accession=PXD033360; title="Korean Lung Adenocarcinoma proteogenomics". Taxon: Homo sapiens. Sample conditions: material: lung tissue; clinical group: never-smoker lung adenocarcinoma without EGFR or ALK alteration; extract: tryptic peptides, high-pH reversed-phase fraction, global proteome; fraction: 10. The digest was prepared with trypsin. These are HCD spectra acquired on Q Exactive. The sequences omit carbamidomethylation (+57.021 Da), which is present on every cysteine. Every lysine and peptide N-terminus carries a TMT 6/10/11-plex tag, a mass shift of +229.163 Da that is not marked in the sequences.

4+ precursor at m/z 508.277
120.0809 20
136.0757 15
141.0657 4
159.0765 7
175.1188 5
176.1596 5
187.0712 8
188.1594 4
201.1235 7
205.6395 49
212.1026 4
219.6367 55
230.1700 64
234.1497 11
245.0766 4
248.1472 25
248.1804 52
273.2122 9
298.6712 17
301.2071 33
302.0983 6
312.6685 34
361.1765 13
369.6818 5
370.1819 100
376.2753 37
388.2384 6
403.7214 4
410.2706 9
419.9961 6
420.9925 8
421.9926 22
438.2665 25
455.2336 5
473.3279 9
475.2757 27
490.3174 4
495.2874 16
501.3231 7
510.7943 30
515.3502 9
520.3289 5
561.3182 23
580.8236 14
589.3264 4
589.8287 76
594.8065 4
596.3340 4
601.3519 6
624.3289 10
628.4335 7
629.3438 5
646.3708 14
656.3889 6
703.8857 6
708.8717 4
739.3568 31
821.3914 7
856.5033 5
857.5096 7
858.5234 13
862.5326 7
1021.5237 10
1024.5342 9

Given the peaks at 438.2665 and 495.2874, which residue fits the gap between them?
The difference is 57.0209, which corresponds to glycine (G), residue mass 57.0215.

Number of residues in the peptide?
Peptide length = 15 residues.

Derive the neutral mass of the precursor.
Neutral mass: 2029.079 Da; formula: (m/z − 1.00728) × 4.

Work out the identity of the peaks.
370.1819: b5^2
589.8287: y9^2
230.1700: cleaved tag
219.6367: b2^2
376.2753: y1
312.6685: b4^2
301.2071: b1
739.3568: b5
510.7943: y7^2
475.2757: y6^2
248.1472: b3^2
438.2665: b2
561.3182: y8^2
495.2874: b3
580.8236: y9-H2O^2
646.3708: y10^2
361.1765: b5-H2O^2
624.3289: b4
515.3502: y2-NH3
273.2122: a1
410.2706: a2
187.0712: int. GQ(+0.98)
628.4335: y3-NH3
159.0765: int. GT
703.8857: y11^2
302.0983: int. GQ(+0.98)D
455.2336: b7^2
596.3340: a4
141.0657: int. GT-H2O
245.0766: int. Q(+0.98)D

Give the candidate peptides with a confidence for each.
AHGQ(+0.98)DLGTAGSCLRK, 99%

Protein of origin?
Collagen alpha-1(IV) chain (COL4A1, P02462), residues 1482 to 1496.